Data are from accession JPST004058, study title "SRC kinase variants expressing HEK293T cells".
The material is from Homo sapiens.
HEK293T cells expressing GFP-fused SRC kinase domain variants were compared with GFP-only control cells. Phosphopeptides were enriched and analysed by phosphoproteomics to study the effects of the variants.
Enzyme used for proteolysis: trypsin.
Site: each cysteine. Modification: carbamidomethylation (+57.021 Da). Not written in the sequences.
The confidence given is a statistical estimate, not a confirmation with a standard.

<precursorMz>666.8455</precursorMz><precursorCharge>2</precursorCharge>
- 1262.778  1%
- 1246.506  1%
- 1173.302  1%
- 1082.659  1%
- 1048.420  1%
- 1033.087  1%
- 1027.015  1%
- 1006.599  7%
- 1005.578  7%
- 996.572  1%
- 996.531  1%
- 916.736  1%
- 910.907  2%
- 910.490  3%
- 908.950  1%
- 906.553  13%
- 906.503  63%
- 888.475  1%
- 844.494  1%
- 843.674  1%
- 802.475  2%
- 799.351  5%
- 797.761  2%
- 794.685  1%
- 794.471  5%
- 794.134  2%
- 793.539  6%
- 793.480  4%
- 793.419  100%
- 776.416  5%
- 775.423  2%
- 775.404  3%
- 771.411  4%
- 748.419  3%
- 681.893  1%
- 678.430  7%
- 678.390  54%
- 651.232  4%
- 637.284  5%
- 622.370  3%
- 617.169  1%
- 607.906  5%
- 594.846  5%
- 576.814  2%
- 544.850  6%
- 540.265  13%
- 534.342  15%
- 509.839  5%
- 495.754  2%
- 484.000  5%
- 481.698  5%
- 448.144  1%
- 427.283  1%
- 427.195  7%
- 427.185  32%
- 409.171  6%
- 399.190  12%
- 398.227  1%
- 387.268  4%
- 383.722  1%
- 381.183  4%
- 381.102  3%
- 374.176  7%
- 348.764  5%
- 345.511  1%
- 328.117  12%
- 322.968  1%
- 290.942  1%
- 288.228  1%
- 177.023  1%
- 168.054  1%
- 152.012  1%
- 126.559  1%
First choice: [Gln->pyro-Glu]-QDTVIDGSFIVR
Reliability: 99%
Modifications: cyclisation to pyroglutamate on the N-terminus; Elemental formula: C59H93N15O20; Calculated monoisotopic mass: 1331.6721 Da; Bond coverage: 6 of 11; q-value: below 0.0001; From protein: Inter-alpha-trypsin inhibitor heavy chain H4 (ITIH4, Q3T052); Order not shown by the fragments: Q1-T3, G7-S8, I10-R12
Peak annotations: y3 (387.268), y4 (534.342), y6 (678.390), y7 (793.419), y8 (906.503), y9 (1005.578), b3 (328.117), b4 (427.185), b5 (540.265), b8 (799.351), y7-H2O (775.404), b4-H2O (409.171), b6-H2O (637.284), a4 (399.190)